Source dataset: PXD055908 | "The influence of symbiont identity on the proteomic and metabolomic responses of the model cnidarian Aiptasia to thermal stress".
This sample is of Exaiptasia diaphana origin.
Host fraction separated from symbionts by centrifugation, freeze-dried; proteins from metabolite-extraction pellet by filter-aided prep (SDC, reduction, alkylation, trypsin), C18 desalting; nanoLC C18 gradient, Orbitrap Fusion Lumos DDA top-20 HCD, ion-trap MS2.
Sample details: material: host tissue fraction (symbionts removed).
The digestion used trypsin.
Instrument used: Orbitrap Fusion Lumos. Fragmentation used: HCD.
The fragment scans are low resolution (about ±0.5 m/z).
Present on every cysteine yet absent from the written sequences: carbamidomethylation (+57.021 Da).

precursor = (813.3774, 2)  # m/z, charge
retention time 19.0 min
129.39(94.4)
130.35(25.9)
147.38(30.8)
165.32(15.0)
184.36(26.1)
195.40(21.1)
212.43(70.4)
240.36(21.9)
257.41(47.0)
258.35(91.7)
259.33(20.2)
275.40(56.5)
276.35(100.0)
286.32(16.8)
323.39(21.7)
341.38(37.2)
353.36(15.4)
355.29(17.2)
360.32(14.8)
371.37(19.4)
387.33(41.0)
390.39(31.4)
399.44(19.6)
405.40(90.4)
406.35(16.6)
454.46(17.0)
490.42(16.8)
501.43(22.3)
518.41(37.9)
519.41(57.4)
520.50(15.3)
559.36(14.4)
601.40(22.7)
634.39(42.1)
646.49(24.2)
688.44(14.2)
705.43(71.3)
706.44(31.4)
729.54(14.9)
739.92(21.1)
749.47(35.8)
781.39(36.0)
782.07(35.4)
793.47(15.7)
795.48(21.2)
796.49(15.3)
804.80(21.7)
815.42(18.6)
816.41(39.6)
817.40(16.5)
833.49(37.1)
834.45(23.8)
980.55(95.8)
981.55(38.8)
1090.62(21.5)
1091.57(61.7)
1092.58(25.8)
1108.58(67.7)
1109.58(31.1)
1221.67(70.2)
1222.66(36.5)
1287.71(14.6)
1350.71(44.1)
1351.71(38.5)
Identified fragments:
- 147.38: y1
- 275.40: y2
- 390.39: y3
- 519.41: y4
- 634.39: y5
- 705.43: y6
- 353.36: y6^2
- 833.49: y7
- 980.55: y8
- 1108.58: y9
- 1221.67: y10
- 1350.71: y11
- 739.92: y12^2
- 276.35: b2
- 405.40: b3
- 518.41: b4
- 646.49: b5
- 793.47: b6
- 688.44: y6-17
- 815.42: y7-18
- 387.33: b3-18
- 490.42: a4
- 501.43: b4-17 or y4-18
- 1090.62: b9-17 or y9-18
- 804.80: precursor-18^2
- 406.35: b3 M+1
- 520.50: y4 M+1
- 706.44: y6 M+1
- 834.45: y7 M+1
- 981.55: y8 M+1
- 1109.58: y9 M+1
- 1222.66: y10 M+1
Sequences that fit: {"M[+15.9949]KEIQFQADEDQK": 0.99}
Monoisotopic mass: 1624.7403 Da; Matched intensity: 56%; Precursor neutral mass: 1624.740 Da; Stretches of unproven order: none